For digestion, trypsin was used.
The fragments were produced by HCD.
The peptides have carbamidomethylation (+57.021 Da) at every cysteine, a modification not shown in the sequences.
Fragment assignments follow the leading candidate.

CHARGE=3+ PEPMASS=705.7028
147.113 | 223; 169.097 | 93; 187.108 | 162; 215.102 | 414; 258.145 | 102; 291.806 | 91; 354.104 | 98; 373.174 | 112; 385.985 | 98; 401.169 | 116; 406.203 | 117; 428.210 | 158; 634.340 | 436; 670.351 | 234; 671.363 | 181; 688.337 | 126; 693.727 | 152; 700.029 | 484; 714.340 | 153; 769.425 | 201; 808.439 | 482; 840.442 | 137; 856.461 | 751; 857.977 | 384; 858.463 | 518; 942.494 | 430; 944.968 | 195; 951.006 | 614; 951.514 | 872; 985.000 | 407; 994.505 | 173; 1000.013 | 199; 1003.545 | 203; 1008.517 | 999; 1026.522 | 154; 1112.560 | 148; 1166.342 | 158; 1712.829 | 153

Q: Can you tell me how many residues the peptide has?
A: 18 residues long.

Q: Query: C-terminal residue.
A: It is lysine (K).

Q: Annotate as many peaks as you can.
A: 1008.52 is y17^2; 951.51 is y16^2 13C; 856.46 is y7; 951.01 is y16^2; 700.03 is precursor-NH3^3; 808.44 is y13^2; 634.34 is y16^3; 942.49 is y16-NH3^2; 215.10 is b2; 985.00 is b17^2; 857.98 is y14^2; 670.35 is y5; 147.11 is y1; 1003.55 is y8; 769.43 is b7; 1000.01 is y17-NH3^2; 187.11 is a2; 1112.56 is b10; 401.17 is b4; 373.17 is a4; 258.15 is y2-H2O

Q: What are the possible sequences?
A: VDGEVLRTNQFSVTRHEK
Probability correct: 0.99